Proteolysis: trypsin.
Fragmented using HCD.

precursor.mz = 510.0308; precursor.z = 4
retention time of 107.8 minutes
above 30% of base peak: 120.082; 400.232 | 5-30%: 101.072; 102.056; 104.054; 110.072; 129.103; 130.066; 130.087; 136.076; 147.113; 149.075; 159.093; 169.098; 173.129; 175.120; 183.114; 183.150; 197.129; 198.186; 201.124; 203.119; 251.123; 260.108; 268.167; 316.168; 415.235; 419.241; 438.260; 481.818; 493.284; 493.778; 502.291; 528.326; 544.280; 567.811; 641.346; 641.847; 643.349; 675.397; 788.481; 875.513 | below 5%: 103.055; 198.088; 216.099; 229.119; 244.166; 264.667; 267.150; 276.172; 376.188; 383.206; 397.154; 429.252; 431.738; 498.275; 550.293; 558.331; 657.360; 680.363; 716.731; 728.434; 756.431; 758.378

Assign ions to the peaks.
175.120,y1 +R
400.232,y4 +PGA
264.667,y5^2+ +K
675.397,y6 +F
788.481,y7 +L
875.513,y8 +S
438.260,y8^2+
502.291,y9^2+ +Q
567.811,y10^2+ +M
641.346,y11^2+ +F
197.129,b2 +VP
268.167,b3 +A
415.235,b4 +F
528.326,b5 +L
643.349,b6 +D
756.431,b7 +L
383.206,y4-NH3
429.252,y8-H2O^2+
493.284,y9-H2O^2+
493.778,y9-NH3^2+
728.434,a7
169.098,internal PA
173.129,internal SL-CO
183.114,internal SL-H2O
198.088,internal QS-H2O
201.124,internal SL
216.099,internal QS
229.119,internal LD
260.108,internal MQ
276.172,internal FK
316.168,internal PAF
376.188,internal FLD
544.280,internal PAFLD
657.360,internal PAFLDL
101.072,immonium Q
104.054,immonium M
120.082,immonium F
641.847,y11^2+ isotope

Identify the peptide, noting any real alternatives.
1. VPAFLDLFMQSLFKPGAR (very strong, 99%)

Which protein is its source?
Negative elongation factor C/D (NELFCD, Q8IXH7), residues 330 to 347.

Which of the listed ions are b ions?
b2, b3, b4, b5, b6 and b7.